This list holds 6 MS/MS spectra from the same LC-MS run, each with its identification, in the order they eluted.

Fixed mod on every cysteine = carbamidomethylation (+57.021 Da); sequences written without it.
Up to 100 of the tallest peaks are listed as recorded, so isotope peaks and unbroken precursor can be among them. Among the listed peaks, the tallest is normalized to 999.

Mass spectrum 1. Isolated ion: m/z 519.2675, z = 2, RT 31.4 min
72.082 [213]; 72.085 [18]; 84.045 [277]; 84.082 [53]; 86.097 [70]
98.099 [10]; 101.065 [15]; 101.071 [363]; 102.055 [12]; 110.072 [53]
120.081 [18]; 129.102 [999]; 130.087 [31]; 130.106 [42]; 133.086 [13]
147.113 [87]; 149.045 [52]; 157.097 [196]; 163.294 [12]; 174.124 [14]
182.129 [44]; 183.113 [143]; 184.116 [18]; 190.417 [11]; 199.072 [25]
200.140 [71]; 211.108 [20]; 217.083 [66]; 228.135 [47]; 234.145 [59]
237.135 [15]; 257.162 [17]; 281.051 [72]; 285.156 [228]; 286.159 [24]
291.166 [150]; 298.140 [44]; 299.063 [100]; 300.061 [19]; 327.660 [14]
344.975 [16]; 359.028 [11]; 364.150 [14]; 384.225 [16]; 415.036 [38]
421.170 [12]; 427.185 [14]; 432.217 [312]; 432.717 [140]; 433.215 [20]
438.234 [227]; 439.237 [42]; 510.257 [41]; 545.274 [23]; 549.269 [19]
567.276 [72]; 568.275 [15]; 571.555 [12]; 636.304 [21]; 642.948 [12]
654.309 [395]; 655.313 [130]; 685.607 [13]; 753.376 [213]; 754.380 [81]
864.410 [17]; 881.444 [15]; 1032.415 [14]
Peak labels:
129.102,a2
654.309,y6
101.071,Imm-Q
432.217,y8-H2O++
84.045,Imm-E-H2O
285.156,b3
438.234,y4
753.376,y7
72.082,Imm-V
157.097,b2
291.166,y3
432.717,y8-H2O++ iso1
655.313,y6 iso1
147.113,y1
754.380,y7 iso1
567.276,y5
200.140,int. VQ-CO
217.083,int. SE
234.145,y2
84.082,Imm-K-NH3
228.135,int. VQ
439.237,y4 iso1
130.106,a2 iso1
510.257,p-H2O++
130.087,y1-NH3
199.072,int. SE-H2O
286.159,b3 iso1
636.304,y6-H2O
433.215,y8-H2O++ iso2
549.269,y5-H2O
120.081,Imm-F
257.162,a3
864.410,y8-NH3
384.225,b4
568.275,y5 iso1
881.444,y8
364.150,int. SEF
327.660,y6++
421.170,int. SEFG
102.055,Imm-E
Peptide: GVQVSEFGSK
Confidence in the match: secure, 99%
Chemical formula: C45H72N12O16 | Precursor mass error: +1.5 ppm | Intensity explained: 84% | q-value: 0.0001 | From protein: Protein translocase subunit SecF (secF, O26073) | Location: 76-85 | Neutral mass: 1036.520 Da | Order not fixed by the main ion series: G1-V2

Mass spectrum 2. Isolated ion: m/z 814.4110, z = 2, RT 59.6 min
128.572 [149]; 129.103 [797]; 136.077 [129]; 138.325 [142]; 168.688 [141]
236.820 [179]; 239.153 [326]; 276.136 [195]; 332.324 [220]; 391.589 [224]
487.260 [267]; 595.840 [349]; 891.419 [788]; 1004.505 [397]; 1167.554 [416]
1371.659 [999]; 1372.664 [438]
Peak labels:
1371.659,y12
891.419,y8
1372.664,y12 iso1
1004.505,y9
239.153,b2-H2O
487.260,y4
136.077,Imm-Y
Peptide: KQGFYLTDSTPTNR
Confidence in the match: probable, 90%
Chemical formula: C71H110N20O24 | Precursor mass error: +4.5 ppm | Intensity explained: 54% | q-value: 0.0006 | Neutral mass: 1626.807 Da | Order not fixed by the main ion series: K1-Q2, G3-Y5, T7-T10, P11-R14

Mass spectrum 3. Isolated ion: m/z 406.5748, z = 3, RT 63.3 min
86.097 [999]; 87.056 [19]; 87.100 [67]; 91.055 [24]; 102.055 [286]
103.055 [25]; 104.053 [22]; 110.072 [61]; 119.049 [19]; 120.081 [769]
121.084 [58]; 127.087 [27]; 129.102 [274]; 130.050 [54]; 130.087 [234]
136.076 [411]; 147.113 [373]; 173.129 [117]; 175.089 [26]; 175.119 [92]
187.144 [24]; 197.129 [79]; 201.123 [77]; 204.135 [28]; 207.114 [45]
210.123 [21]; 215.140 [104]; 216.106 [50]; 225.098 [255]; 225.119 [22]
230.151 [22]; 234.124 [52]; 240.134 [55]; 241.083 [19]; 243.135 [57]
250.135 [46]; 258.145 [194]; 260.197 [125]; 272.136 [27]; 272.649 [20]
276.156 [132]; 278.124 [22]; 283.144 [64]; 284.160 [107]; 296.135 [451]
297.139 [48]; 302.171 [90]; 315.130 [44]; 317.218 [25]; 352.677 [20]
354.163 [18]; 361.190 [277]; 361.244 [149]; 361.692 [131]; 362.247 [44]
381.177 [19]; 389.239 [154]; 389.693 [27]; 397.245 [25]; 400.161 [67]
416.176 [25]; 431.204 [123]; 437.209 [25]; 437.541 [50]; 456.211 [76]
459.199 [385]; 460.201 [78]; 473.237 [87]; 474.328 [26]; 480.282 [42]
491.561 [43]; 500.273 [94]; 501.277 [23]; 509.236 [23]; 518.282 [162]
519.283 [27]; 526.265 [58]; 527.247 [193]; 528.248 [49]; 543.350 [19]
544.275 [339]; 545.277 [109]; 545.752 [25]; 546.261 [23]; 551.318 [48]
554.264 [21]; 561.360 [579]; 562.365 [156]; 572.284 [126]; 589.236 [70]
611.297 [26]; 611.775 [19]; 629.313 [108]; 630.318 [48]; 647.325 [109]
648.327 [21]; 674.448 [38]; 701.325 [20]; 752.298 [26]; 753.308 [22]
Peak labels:
86.097,Imm-L/I
561.360,y5
147.113,y1
544.275,b5
102.055,Imm-E
129.102,y1-H2O
130.087,y1-NH3
527.247,b5-NH3
562.365,y5 iso1
361.244,y3
260.197,y2
545.277,b5 iso1
284.160,int. SLT-H2O
302.171,int. SLT
473.237,b4
456.211,b4-NH3
87.100,Imm-L/I iso1
526.265,b5-H2O
528.248,b5-NH3 iso1
362.247,y3 iso1
315.130,int. ENA
674.448,y6
474.328,y4
416.176,int. TENA
230.151,b2
543.350,y5-H2O
87.056,Imm-N
Peptide: KTENALSLTLK
Confidence in the match: secure, 99%
Chemical formula: C53H96N14O18 | Precursor mass error: -0.1 ppm | Intensity explained: 43% | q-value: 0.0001 | From protein: Na(+)/H(+) antiporter NhaA (nhaA, O26076) | Location: 5-15 | Neutral mass: 1216.703 Da | Order not fixed by the main ion series: K1-T2, E3-N4
Probable co-eluting peptide: SHAYLEELEK [z=3] - b2 225.098, y2 276.156, b3 296.135, y3 389.239, b4 459.199, y4 518.282, b5 572.284, y5 647.325, b6 701.325

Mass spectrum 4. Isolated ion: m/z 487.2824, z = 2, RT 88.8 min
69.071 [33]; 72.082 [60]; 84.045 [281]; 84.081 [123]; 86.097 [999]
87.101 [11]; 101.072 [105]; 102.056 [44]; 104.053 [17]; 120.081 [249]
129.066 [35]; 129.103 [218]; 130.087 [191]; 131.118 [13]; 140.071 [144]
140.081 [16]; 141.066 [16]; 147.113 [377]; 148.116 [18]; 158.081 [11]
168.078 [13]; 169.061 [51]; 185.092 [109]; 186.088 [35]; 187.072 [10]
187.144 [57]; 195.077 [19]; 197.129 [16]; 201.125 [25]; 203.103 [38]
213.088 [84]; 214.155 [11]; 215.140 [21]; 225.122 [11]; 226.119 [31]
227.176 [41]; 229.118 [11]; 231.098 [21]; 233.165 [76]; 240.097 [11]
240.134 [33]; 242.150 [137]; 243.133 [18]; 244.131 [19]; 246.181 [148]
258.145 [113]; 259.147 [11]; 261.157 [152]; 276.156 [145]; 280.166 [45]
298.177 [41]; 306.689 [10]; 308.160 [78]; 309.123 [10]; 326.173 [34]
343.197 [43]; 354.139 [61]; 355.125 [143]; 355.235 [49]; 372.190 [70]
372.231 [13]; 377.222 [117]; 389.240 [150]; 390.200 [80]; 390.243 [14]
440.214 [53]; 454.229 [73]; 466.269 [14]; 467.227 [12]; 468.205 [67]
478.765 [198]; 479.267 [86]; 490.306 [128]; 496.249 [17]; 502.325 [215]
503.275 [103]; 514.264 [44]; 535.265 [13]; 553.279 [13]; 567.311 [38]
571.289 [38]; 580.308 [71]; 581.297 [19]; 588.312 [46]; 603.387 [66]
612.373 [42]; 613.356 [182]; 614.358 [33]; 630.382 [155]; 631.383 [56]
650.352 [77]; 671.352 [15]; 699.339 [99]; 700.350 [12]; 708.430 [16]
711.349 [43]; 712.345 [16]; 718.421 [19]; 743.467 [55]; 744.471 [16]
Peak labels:
86.097,Imm-L/I
147.113,y1
84.045,Imm-E-H2O
129.103,y1-H2O
502.325,y4
478.765,p-NH3++
130.087,y1-NH3
613.356,y5-NH3
630.382,y5
389.240,y3
276.156,y2
242.150,int. IQ
84.081,Imm-K-NH3
258.145,y2-H2O
101.072,Imm-Q
479.267,p-NH3++ iso1
213.088,b2-H2O
454.229,b4-H2O
187.144,int. TI-CO
631.383,y5 iso1
743.467,y6
355.235,int. IQL
102.056,a1
343.197,int. TIQ
612.373,y5-H2O
227.176,int. LL
203.103,a2
567.311,b5-H2O
326.173,b3-H2O
614.358,y5-NH3 iso1
215.140,int. TI
231.098,b2
243.133,int. LE
148.116,y1 iso1
744.471,y6 iso1
197.129,int. TI-H2O
390.243,y3 iso1
259.147,y2-H2O iso1
87.101,Imm-L/I iso1
225.122,int. LE-H2O
214.155,int. IQ-CO
306.689,y5-H2O++
Peptide: ETIQLLEK
Confidence in the match: secure, 99%
Chemical formula: C43H76N10O15 | Precursor mass error: +1.1 ppm | Intensity explained: 60% | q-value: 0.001 | From protein: 4-hydroxy-tetrahydrodipicolinate synthase (dapA, O25657) | Location: 284-291 | Neutral mass: 972.550 Da | Order not fixed by the main ion series: E1-T2
Probable co-eluting peptide: ERVEGQLFLENK [z=3] - y2 261.157, y3 390.200, b4 514.264, y5 650.352, b6 699.339

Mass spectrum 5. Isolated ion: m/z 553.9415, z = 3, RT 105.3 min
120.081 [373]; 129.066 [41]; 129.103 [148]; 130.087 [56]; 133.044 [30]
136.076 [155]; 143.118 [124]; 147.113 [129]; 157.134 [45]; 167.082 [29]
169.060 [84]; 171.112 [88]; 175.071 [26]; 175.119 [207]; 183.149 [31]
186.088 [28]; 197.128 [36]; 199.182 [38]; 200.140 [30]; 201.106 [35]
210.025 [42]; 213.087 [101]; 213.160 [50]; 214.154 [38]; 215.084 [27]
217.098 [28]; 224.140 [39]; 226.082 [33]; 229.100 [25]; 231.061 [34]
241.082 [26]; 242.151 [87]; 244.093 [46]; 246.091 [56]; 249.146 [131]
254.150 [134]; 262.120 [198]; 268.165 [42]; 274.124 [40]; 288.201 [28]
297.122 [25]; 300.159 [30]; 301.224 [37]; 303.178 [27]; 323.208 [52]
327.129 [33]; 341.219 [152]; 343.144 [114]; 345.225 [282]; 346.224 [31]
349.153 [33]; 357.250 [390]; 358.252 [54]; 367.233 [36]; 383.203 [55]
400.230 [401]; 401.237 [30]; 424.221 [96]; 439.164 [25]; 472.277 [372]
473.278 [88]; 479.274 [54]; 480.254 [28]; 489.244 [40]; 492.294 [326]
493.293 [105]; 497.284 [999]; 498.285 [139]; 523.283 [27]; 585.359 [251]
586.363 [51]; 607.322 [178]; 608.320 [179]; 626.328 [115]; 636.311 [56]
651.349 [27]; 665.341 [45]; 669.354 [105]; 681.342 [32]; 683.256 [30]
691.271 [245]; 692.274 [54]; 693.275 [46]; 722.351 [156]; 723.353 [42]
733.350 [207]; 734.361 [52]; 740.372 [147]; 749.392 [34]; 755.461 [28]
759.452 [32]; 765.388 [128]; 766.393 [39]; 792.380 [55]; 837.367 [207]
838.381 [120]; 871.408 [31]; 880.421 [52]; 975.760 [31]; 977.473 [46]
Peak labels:
136.076,Imm-Y
341.219,b3
129.103,y1-H2O
147.113,y1
765.388,y6
424.221,y3
242.151,b2
130.087,y1-NH3
383.203,y6++
323.208,b3-H2O
880.421,y7
977.473,y8
665.341,b6-H2O
489.244,y8++
224.140,b2-H2O
766.393,y6 iso1
214.154,a2
651.349,y5
523.283,y4
Peptide: QLVPMNPDNQVNYK
Confidence in the match: probable, 90%
Chemical formula: C72H114N20O23S | Precursor mass error: -3.6 ppm | Intensity explained: 14% | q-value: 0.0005 | Neutral mass: 1658.803 Da | Order not fixed by the main ion series: Q1-L2, P4-N6, N12-Y13
Probable co-eluting peptide: VALCYGQMNEPPGAR [z=3] - b2 171.112, y1 175.119, y3 303.178, y4 400.230, y5 497.284, y6 626.328, y7 740.372, b7 792.380, y8 871.408

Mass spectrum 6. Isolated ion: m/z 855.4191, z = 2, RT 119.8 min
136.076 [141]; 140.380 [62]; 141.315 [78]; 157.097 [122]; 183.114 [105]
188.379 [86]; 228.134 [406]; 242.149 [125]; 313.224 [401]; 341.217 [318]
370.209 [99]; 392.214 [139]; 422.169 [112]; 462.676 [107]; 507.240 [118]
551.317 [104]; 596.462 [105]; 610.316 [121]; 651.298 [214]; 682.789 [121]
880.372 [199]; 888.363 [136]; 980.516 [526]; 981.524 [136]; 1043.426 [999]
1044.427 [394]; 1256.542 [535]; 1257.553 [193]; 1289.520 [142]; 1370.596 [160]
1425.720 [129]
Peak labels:
1256.542,y12
228.134,b3
313.224,a4
341.217,b4
1257.553,y12 iso1
136.076,Imm-Y
392.214,y4
242.149,int. GAL
157.097,b2
551.317,b6-H2O
Peptide: VGALLDVYNDGSNGTSK
Confidence in the match: probable, 90%
Chemical formula: C72H116N20O28 | Precursor mass error: -1.8 ppm | Intensity explained: 37% | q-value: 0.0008 | Neutral mass: 1708.824 Da | Order not fixed by the main ion series: V1-G2, D6-N13, G14-K17

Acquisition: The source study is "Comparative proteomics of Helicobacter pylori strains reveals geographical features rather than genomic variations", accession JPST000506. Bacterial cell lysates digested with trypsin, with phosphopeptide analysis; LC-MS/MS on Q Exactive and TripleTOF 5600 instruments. Digestion of the proteins employed trypsin.